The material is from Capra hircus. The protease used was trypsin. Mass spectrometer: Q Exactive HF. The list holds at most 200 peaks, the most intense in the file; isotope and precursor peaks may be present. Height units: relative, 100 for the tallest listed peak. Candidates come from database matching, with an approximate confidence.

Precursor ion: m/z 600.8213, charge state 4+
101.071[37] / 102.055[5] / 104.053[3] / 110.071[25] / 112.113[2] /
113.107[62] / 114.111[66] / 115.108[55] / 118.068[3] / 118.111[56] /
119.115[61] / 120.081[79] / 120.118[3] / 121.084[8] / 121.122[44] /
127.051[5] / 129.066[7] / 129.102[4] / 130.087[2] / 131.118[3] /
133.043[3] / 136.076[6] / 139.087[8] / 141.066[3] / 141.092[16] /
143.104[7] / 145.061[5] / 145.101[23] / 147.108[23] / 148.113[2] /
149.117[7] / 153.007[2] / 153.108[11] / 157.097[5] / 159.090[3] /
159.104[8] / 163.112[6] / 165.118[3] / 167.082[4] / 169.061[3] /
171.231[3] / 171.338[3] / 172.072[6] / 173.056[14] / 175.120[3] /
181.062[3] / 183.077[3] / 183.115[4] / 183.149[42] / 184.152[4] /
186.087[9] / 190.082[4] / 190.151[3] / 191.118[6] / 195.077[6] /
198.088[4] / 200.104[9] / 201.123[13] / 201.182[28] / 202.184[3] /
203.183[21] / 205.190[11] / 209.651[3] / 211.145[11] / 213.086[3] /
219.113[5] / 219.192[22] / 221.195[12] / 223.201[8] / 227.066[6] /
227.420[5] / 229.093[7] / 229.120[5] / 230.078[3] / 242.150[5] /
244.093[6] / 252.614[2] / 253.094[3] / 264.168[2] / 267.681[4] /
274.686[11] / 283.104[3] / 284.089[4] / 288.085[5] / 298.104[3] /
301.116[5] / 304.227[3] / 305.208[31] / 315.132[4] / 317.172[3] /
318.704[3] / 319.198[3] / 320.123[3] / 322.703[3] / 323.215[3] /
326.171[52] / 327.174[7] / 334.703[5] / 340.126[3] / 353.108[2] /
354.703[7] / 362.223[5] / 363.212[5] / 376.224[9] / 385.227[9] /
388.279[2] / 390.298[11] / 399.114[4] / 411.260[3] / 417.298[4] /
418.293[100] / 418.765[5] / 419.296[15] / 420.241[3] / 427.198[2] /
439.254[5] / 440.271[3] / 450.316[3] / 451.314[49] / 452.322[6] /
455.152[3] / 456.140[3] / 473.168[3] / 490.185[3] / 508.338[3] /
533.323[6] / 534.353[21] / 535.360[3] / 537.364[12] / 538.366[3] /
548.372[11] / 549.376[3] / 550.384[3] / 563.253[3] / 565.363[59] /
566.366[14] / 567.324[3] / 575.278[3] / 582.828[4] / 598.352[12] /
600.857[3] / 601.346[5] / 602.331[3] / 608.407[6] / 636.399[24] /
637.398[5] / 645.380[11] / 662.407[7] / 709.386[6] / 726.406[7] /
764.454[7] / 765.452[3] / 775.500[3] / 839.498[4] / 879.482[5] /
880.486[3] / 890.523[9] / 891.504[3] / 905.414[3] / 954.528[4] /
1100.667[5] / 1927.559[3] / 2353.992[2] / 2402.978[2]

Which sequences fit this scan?
(itraq8)-IFAQDGDGQPIDIQM(ox)K(itraq8) - near certain

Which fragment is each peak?
Imm-Q (101.071) | Imm-M (104.053) | reporter (113.107) | reporter (114.111) | reporter (115.108) | reporter (118.111) | reporter (119.115) | reporter (120.118) | reporter (121.122) | cleaved tag (305.208) | internal-PID (326.171) | internal-PID iso1 (327.174) | a1 (390.298) | b1 (418.293) | b1 iso1 (419.296) | internal-PIDI (439.254) | y1 (451.314) | y1 iso1 (452.322) | y2-CH4SO (534.353) | y2-CH4SO iso1 (535.360) | a2 (537.364) | a2 iso1 (538.366) | b2 (565.363) | b2 iso1 (566.366) | y7++ (582.828) | y2 (598.352) | a3 (608.407) | b3 (636.399) | b3 iso1 (637.398) | y3-CH4SO (662.407) | y3-NH3 (709.386) | y3 (726.406) | b4 (764.454) | b4 iso1 (765.452) | y4 (839.498) | b5 (879.482) | b5 iso1 (880.486) | y5-CH4SO (890.523) | y5 (954.528)